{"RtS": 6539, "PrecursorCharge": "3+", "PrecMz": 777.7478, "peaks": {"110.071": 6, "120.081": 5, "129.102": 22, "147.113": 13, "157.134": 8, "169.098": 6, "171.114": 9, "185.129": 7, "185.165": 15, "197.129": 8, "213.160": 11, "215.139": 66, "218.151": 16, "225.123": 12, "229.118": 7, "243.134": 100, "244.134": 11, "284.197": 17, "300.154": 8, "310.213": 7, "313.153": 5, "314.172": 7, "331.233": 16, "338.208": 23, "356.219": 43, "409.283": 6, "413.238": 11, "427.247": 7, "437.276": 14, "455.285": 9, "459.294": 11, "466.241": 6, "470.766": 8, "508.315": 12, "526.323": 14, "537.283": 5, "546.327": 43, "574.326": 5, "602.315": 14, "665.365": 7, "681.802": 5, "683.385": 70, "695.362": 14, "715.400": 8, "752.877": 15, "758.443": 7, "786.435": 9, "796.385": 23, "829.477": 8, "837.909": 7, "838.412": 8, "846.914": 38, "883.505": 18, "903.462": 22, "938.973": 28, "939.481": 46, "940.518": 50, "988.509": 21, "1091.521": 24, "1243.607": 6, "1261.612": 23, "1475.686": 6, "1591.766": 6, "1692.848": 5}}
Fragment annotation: 147.11 (y(1) +K); 218.15 (y(2) +A); 331.23 (y(3) +L); 459.29 (y(4) +Q); 546.33 (y(5) +S); 683.39 (y(6) +H); 883.51 (y(8) +SI); 940.52 (y(9) +G); 470.77 (y(9)²⁺); 1091.52 (y(10) +C[+47.9847]); 1261.61 (y(12) +GL); 695.36 (y(13)²⁺ +K); 752.88 (y(14)²⁺ +D); 1591.77 (y(15) +S); 796.39 (y(15)²⁺); 1692.85 (y(16) +T); 846.91 (y(16)²⁺); 903.46 (y(17)²⁺ +I); 938.97 (y(18)²⁺ +A); 988.51 (y(19)²⁺ +V); 243.13 (b(2) +EL); 356.22 (b(3) +I); 455.29 (b(4) +V); 526.32 (b(5) +A); 129.10 (y(1)-H2O); 665.37 (y(6)-H2O); 1243.61 (y(12)-H2O); 837.91 (y(16)-H2O²⁺); 838.41 (y(16)-NH3²⁺); 225.12 (b(2)-H2O); 338.21 (b(3)-H2O); 437.28 (b(4)-H2O); 508.32 (b(5)-H2O); 215.14 (a(2)); 157.13 (int(AI-CO)); 171.11 (int(VA)); 185.13 (int(AI)); 185.17 (int(IV-CO)); 213.16 (int(IV)); 284.20 (int(IVA)); 466.24 (int(IHSQ)); 110.07 (Imm-H); 939.48 (y(18)²⁺ iso1)
Putative IDs:
1. ELIVAITSDKGLC[+47.9847]GSIHSQLAK 0.90
Modifications: trioxidation on C13; Formula: C99H171N27O35S; Precursor mass error: +2.7 ppm; Intensity explained: 86%; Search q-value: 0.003; Source protein: ATP synthase subunit gamma, mitochondrial (ATP3, P38077); Residues: 105-126; Protein's organism: Saccharomyces cerevisiae; Neutral mass: 2330.222 Da; Residues whose order the peaks leave open: E1-L2, G11-L12, S15-I16

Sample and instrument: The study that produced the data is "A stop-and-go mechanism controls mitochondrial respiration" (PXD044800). Sample organism: Saccharomyces cerevisiae. Sample details: material: mitochondria. The enzyme used for digestion was trypsin. Data acquired on Orbitrap Exploris 480.